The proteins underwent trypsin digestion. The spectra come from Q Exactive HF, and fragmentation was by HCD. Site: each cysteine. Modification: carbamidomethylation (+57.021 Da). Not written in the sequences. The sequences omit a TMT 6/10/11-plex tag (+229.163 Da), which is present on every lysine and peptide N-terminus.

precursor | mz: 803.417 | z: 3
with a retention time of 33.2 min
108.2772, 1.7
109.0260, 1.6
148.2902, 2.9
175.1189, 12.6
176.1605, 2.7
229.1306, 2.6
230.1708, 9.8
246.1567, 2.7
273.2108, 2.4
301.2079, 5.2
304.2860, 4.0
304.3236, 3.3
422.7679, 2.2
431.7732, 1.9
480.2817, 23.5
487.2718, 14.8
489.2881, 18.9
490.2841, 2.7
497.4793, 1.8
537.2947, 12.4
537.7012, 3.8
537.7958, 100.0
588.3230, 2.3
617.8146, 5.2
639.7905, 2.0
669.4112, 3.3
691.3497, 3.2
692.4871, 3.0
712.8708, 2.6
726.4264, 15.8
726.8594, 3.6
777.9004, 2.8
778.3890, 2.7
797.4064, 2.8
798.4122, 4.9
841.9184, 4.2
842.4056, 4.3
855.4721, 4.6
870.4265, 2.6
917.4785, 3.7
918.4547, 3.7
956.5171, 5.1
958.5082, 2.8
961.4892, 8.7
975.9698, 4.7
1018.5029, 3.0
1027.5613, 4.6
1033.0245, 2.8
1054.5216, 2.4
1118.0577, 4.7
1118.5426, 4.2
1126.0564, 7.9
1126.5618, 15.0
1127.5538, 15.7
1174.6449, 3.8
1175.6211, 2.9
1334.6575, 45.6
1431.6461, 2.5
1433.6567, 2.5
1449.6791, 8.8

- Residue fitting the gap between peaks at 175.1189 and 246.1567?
  Peak-to-peak difference 71.0378; matches alanine (A), residue mass 71.0371.

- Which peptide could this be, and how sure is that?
  1) AADKDN[Deamidated]CFATEGPNLVAR, high, 99%

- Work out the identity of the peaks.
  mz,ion
175.12,y1
229.13,y2-17
230.17,intact tag
246.16,y2
273.21,a1
301.21,b1
422.77,b4(2+)
480.28,b5(2+)
487.27,b3
537.80,b6(2+)
588.32,internal DKD
617.81,b7(2+)
669.41,y6
691.35,b8(2+)
726.43,y7
726.86,b9(2+)
797.41,prec-18(3+)
841.92,b11(2+)
855.47,y8
870.43,b12(2+)
956.52,y9
961.49,y15(2+)
975.97,b14(2+)
1027.56,y10
1054.52,y17(2+)
1174.64,y11
1334.66,y12
1449.68,y13

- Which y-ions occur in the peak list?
  y1, y2, y6, y7, y8, y9, y10, y11, y12, y13, y15 and y17.